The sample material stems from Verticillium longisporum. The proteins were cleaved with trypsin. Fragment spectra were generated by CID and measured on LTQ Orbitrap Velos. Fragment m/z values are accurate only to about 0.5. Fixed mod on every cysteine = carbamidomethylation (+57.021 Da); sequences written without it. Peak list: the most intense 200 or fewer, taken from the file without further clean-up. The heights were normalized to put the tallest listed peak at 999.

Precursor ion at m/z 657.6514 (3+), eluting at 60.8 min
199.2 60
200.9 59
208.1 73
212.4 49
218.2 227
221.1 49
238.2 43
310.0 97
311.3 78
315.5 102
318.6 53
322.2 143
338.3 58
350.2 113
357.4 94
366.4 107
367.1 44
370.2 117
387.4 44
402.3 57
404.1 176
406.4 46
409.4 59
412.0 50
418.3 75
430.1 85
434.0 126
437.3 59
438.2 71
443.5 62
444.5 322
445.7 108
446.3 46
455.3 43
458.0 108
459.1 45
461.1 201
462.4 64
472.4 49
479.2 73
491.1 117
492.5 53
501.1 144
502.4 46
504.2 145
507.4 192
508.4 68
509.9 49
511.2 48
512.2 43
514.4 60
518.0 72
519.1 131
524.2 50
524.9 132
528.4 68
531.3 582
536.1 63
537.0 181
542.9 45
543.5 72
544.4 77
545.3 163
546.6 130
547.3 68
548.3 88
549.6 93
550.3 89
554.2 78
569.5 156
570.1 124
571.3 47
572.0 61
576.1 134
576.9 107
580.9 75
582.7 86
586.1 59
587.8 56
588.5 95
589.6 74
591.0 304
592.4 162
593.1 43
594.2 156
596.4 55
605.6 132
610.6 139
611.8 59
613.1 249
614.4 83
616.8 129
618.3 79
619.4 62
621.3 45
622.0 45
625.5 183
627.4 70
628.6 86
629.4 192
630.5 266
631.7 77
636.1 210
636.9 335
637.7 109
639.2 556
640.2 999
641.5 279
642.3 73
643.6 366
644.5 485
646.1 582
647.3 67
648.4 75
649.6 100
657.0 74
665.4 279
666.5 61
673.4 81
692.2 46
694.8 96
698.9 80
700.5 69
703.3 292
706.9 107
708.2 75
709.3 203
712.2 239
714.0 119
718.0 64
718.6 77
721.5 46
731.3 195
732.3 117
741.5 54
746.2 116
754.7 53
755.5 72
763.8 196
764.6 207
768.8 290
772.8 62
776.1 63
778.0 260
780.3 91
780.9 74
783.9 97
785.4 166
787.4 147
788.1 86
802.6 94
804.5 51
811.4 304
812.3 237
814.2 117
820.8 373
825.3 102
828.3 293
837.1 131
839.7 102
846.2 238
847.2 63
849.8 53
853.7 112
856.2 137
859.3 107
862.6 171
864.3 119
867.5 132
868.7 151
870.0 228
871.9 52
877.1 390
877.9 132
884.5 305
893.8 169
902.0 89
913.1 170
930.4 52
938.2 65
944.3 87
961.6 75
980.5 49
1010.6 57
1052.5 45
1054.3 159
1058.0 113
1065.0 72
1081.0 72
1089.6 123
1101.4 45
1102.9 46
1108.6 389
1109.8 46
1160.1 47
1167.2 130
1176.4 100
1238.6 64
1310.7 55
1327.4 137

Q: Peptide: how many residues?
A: Length: 17 residues.

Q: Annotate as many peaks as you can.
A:
218.2,y2 +AK
444.5,y4 +LL
531.3,y5 +S
644.5,y6 +I
731.3,y7 +S
961.6,y9 +DD
1108.6,y10 +F
605.6,y11++ +T
811.4,y14++ +WEP
350.2,b3 +ADY
665.4,b5 +WE
1010.6,b8 +PTF
764.6,b13++
820.8,b14++ +L
913.1,b16++ +LA
322.2,a3
445.7,y4 13C
666.5,b5 13C
732.3,y7 13C
1109.8,y10 13C

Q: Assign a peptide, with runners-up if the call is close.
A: ADYWEPTFDDSISLLAK
Reliability: 99%
Close rivals: none